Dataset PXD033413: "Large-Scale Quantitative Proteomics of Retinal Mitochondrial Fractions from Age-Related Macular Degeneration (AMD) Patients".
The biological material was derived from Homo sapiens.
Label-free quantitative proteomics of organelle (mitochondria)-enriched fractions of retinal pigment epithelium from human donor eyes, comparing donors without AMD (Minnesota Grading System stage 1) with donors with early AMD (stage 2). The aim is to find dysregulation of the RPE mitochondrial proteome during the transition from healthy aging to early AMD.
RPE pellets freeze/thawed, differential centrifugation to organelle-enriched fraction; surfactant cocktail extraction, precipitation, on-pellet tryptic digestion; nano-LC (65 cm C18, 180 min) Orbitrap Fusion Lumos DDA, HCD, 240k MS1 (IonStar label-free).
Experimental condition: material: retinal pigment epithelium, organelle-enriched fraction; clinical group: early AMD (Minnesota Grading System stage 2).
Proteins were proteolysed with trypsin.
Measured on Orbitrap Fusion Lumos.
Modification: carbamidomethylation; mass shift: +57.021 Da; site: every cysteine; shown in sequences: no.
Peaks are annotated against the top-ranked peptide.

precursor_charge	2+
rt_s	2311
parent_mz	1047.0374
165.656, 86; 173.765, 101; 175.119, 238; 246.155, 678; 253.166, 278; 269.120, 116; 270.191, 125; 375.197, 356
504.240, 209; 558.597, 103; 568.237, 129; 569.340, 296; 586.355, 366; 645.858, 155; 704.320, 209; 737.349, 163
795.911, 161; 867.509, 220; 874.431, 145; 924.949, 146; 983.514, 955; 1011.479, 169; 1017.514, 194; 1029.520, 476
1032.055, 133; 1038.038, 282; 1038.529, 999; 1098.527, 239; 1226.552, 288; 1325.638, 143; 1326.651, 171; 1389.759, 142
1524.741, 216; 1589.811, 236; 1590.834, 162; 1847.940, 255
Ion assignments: 175.119 is y1 +R, 246.155 is y2 +A, 375.197 is y3 +E, 504.240 is y4 +E, 704.320 is y6 +AE, 874.431 is y8 +AV, 1011.479 is y9 +H, 1098.527 is y10 +S, 1226.552 is y11 +Q, 1325.638 is y12 +V, 1524.741 is y14 +QA, 270.191 is b2 +LR, 569.340 is b5 +GIE, 867.509 is b8 +QAV, 645.858 is b12²⁺, 1389.759 is b13 +V, 1589.811 is b15 +AE, 1847.940 is b17 +EE, 253.166 is b2-NH3, 1038.038 is precursor-H2O²⁺, 1038.529 is precursor-NH3²⁺, 1326.651 is y12 isotope
Putative peptide: LRGIEQAVQSHAVAEEEAR
Confidence: 99%
PTMs: none; Theoretical neutral mass: 2092.0661 Da; Bond coverage: 13 of 18; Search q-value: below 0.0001; Protein: MICOS complex subunit MIC60 (IMMT, Q16891); Taxon: Homo sapiens; Neutral mass: 2092.060 Da; Order taken from the database: L1-R2, G3-E5, Q6-A7, A14-E15